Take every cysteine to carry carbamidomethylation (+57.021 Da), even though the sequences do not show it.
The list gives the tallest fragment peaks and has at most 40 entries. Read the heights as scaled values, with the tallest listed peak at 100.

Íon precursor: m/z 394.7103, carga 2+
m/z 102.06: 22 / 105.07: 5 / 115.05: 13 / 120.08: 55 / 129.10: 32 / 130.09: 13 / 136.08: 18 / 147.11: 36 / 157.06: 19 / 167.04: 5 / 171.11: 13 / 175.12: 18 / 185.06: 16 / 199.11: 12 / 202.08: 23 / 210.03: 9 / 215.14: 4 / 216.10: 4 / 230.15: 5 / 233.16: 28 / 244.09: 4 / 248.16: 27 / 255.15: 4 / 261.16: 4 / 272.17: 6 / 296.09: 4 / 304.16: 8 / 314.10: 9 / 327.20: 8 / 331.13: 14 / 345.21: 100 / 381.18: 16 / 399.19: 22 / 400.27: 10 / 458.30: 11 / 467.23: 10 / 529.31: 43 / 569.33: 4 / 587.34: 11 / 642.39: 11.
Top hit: SNEIPTK [99%]
Mods: none | Elemental formula: C33H57N9O13 | Mass error: -1.9 ppm | Share of listed intensity explained: 54% | Backbone bonds with an ion: 5 of 6 | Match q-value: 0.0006 | Source protein: Endoplasmic reticulum lectin 1 (ERLEC1, Q96DZ1) | Residues: 173-179 | Species: Homo sapiens | Residues the ladder does not order: S1-N2
What each peak is: y1 = 147.11, y2 = 248.16, y3 = 345.21, y4 = 458.30, y5 = 587.34, b2 = 202.08, b3 = 331.13, y1-H2O = 129.10, y1-NH3 = 130.09, y2-H2O = 230.15, y3-H2O = 327.20, y5-H2O = 569.33, b2-NH3 = 185.06, b3-NH3 = 314.10, internal-PT-CO = 171.11, internal-PT = 199.11, internal-NE-CO = 216.10, internal-NE = 244.09, Imm-E = 102.06

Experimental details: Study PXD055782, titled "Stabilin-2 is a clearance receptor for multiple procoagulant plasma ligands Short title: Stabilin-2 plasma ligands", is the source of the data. Material from Homo sapiens was analysed. The proteins underwent trypsin digestion. Acquired on Q Exactive with HCD.